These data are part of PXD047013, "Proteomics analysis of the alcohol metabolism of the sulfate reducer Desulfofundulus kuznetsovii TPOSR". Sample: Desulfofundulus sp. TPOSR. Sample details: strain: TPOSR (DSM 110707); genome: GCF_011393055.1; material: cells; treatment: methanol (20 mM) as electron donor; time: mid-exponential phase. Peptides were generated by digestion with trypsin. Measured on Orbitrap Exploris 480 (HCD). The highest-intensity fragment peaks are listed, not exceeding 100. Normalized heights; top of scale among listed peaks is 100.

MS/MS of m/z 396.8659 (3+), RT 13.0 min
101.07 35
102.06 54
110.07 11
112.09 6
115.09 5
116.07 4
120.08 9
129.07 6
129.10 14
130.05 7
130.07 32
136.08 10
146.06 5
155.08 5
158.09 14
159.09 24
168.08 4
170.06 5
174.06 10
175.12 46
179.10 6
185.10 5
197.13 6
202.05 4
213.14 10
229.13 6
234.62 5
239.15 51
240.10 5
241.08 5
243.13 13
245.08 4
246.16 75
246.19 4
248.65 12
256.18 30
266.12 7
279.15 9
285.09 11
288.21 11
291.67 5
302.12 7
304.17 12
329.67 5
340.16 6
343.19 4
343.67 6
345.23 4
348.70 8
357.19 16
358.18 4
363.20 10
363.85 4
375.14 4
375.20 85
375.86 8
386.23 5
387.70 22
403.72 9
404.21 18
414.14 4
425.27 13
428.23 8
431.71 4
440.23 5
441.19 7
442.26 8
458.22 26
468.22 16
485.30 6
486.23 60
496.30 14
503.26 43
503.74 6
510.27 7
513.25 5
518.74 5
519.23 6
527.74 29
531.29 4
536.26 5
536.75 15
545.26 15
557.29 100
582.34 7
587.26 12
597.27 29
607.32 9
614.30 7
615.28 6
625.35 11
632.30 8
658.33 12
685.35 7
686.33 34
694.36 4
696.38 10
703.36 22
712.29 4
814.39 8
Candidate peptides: {"RREDQEEAR": "very strong"}
Precursor error: +9.7 ppm | Matched intensity: 39% | Bond coverage: 6 of 8 | Protein: DEAD/DEAH box helicase (GFC01_00860, A0A6N7INE7) | Measured neutral mass: 1187.576 Da
Marked peaks:
175.12: y1
246.16: y2
375.20: y3
632.30: y5
442.26: b3
557.29: b4
279.15: b4++
685.35: b5
814.39: b6
158.09: y1-NH3
229.13: y2-NH3
357.19: y3-H2O
358.18: y3-NH3
179.10: y3-H2O++
486.23: y4-H2O
614.30: y5-H2O
615.28: y5-NH3
101.07: immonium Q
102.06: immonium E
112.09: immonium R-NH3